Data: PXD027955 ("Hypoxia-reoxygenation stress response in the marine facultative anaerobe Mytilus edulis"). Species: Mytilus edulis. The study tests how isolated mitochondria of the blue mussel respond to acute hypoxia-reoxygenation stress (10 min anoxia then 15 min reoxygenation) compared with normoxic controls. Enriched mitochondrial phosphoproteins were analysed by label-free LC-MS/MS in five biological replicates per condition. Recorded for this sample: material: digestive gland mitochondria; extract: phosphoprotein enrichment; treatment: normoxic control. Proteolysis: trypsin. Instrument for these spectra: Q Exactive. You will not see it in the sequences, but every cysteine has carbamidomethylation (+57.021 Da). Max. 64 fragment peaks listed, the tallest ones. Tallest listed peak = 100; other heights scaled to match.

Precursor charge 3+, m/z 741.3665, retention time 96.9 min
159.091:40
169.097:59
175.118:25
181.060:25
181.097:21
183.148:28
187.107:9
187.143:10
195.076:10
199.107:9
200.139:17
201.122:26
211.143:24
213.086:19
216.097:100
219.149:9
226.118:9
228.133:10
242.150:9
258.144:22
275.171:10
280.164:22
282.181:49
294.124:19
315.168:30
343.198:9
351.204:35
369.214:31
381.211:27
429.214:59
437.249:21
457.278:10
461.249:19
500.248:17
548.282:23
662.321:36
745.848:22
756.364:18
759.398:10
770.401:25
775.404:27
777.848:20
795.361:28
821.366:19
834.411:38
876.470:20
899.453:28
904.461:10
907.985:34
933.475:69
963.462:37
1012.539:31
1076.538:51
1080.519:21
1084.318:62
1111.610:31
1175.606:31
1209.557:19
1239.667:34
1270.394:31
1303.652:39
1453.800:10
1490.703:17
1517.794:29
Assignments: 159.09 (imm. W), 169.10 (b2-H2O), 187.11 (b2), 258.14 (y2-NH3), 275.17 (y2), 282.18 (b3-H2O), 315.17 (int. INS), 369.21 (int. SLPA), 461.25 (y3), 548.28 (y4), 662.32 (y5), 745.85 (y13-CH4SO++), 775.40 (y6), 777.85 (y13++), 821.37 (y14++), 876.47 (y7), 933.48 (y8), 1080.52 (y9), 1209.56 (y10)
Best candidate: VSLPALSPTM[+15.9949]EM[+15.9949]GTINSWQK
Confidence in the match: 99%
PTMs: oxidation on M10 and oxidation on M12
Share of listed intensity explained: 32%
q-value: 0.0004
Taxon: Mytilus edulis
Residues whose order the peaks leave open: V1-S2, L3-L6, P8-M10, Q19-K20